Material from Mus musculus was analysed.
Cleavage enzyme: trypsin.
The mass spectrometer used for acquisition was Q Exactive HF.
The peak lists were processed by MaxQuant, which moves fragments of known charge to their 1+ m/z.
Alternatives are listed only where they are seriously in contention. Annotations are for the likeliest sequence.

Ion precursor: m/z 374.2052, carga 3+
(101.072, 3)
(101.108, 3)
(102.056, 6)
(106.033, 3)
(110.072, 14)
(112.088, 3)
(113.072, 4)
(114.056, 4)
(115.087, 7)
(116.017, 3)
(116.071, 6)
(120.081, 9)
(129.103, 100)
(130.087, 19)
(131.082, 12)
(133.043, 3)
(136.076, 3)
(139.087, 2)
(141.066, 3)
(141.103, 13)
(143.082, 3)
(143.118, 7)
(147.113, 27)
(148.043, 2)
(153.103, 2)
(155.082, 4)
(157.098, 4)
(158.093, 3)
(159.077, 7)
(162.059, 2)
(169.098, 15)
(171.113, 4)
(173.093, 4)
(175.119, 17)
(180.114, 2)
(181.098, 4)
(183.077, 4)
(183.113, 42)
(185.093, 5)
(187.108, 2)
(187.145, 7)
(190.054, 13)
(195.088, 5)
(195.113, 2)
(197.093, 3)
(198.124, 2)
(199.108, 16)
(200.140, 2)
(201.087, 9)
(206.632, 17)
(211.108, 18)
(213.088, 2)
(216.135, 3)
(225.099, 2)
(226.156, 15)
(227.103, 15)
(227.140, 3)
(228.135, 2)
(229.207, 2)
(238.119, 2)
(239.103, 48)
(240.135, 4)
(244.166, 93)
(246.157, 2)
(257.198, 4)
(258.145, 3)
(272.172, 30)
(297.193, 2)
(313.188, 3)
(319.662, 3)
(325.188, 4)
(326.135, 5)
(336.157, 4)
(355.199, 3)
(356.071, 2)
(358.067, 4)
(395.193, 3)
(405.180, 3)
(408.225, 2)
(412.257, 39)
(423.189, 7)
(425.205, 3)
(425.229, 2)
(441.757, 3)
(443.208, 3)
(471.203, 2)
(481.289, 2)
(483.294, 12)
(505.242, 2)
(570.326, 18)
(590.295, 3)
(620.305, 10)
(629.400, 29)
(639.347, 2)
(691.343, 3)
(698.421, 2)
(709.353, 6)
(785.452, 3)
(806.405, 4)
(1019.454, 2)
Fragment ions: [(147.113, "y1"), (244.166, "y2"), (412.257, "y4"), (206.632, "y4++"), (483.294, "y5"), (570.326, "y6"), (698.421, "y7"), (423.189, "b4"), (319.662, "b6++"), (709.353, "b7"), (806.405, "b8"), (129.103, "y1-H2O"), (130.087, "y1-NH3"), (226.156, "y2-H2O"), (227.140, "y2-NH3"), (297.193, "y3-H2O"), (405.180, "b4-H2O"), (620.305, "b6-H2O"), (691.343, "b7-H2O"), (395.193, "b8-NH3++"), (227.103, "a2"), (240.135, "int APA"), (101.108, "immonium K")]
Candidate: [Acetyl]-PDPAKSAPAPK
Probability correct: 0.99
PTMs: acetylation on the N-terminus; Elemental formula: C50H81N13O16; Calculated monoisotopic mass: 1119.5924 Da; Precursor error: +1.2 ppm; Cleavages seen: 7 of 10; Order not fixed by the main ion series: P1-A4